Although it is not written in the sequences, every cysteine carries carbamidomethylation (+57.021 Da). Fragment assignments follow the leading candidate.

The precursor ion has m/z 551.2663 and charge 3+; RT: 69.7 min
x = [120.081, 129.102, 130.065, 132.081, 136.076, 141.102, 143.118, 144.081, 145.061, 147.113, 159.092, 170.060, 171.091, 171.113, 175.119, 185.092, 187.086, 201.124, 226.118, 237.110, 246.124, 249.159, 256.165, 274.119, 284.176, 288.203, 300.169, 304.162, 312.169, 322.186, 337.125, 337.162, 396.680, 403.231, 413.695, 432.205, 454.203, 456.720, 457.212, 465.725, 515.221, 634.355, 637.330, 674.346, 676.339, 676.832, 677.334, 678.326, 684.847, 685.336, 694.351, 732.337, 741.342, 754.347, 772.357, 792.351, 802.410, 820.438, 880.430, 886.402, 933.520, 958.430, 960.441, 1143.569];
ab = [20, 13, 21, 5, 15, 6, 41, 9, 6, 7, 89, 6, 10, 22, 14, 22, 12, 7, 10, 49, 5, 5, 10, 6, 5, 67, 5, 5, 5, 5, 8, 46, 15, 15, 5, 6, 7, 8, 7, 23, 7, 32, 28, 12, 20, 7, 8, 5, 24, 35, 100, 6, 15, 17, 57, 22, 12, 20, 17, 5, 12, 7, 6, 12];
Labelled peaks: 175.119 (y(1)), 288.203 (y(2)), 403.231 (y(3)), 637.330 (y(5)), 694.351 (y(6)), 880.430 (y(7)), 741.342 (y(12) 2+), 171.113 (b(2)), 772.357 (b(7)), 958.430 (b(8)), 676.339 (y(6)-H2O), 432.205 (y(7)-NH3 2+), 732.337 (y(12)-H2O 2+), 754.347 (b(7)-H2O), 143.118 (a(2)), 145.061 (internal GS), 246.124 (internal SW-CO), 274.119 (internal SW), 515.221 (internal ERND), 120.081 (immonium F), 159.092 (immonium W)
Putative peptide: GLERNDSWGSFDLR
Conf.: almost certain
Modifications: none
Elemental formula: C71H106N22O24
Share of listed intensity explained: 50%
From protein: FMR1-interacting protein NUFIP2 (NUFIP2, Q7Z417)
Protein positions: 646-659
Protein's organism: Homo sapiens

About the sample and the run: Organism of origin: Homo sapiens. Conditions of this sample: strain: U2OS; treatment: hydroxyurea; time: 24 h; extract: His10-SUMO-2 conjugate purification (denaturing). Protease: trypsin. Peptide fragmentation: HCD.